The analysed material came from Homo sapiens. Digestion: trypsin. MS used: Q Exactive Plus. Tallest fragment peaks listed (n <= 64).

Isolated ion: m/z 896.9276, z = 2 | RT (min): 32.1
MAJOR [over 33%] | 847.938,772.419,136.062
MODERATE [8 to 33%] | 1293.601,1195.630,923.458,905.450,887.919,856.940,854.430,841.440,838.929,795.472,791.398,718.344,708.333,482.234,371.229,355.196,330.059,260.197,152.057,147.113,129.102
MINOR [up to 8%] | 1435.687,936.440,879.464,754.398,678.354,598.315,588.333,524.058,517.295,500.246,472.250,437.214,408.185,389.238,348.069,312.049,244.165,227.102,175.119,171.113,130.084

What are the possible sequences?
LGAGGGSPEKS[Phospho]PSAQELK (very strong, 98%)

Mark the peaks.
129.102 = y1-H2O | 130.084 = y1-NH3 | 147.113 = y1 | 171.113 = b2 | 227.102 = internal PE | 260.197 = y2 | 355.196 = internal PEK | 371.229 = y3-H2O | 389.238 = y3 | 472.250 = a7 | 482.234 = b7-H2O | 500.246 = b7 | 517.295 = y4 | 588.333 = y5 | 598.315 = y11-H3PO4^2 | 708.333 = b9-H2O | 718.344 = b16-H3PO4^2 | 754.398 = y7-H2O | 772.419 = y7 | 791.398 = y17-H3PO4^2 | 841.440 = y8-H3PO4 | 847.938 = precursor-H3PO4^2 | 854.430 = b10 | 887.919 = precursor-H2O^2 | 923.458 = b11-H3PO4 | 1195.630 = y11-H3PO4 | 1293.601 = y11 | 1435.687 = b16-H3PO4

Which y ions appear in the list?
y1, y2, y3, y4, y5, y7 and y11.

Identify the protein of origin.
E3 ubiquitin-protein ligase CHIP (STUB1, Q9UNE7), residues 13 to 30.

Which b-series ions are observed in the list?
b2, b7 and b10.